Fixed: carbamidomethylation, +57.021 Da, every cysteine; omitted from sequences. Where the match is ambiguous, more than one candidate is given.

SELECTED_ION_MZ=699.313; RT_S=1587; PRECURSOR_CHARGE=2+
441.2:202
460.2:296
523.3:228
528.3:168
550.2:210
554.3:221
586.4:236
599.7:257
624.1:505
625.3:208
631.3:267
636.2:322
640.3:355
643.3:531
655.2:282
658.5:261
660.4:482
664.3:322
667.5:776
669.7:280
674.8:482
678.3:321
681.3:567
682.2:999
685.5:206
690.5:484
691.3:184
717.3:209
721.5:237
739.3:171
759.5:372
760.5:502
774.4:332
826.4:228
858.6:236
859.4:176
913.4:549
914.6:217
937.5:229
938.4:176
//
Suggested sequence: GAGEAVSMATSNM(ox)R [90%]
PTMs: oxidation on M13
Share of listed intensity explained: 21%
Cleavages seen: 4 of 13
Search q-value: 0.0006
Observed mass: 1396.611 Da
Peak annotations: y4 at 523.3 | y5 at 624.1 | y7 at 826.4 | y8 at 913.4 | b9 at 774.4 | b7-H2O at 554.3 | p-H2O²⁺ at 690.5 | y8 M+1 at 914.6

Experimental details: The biological material was derived from Cutibacterium granulosum DSM 20700. The proteins were cleaved with trypsin. Setup: Orbitrap Fusion Lumos, CID. Fragment masses are of low resolution, good to about 0.5 m/z.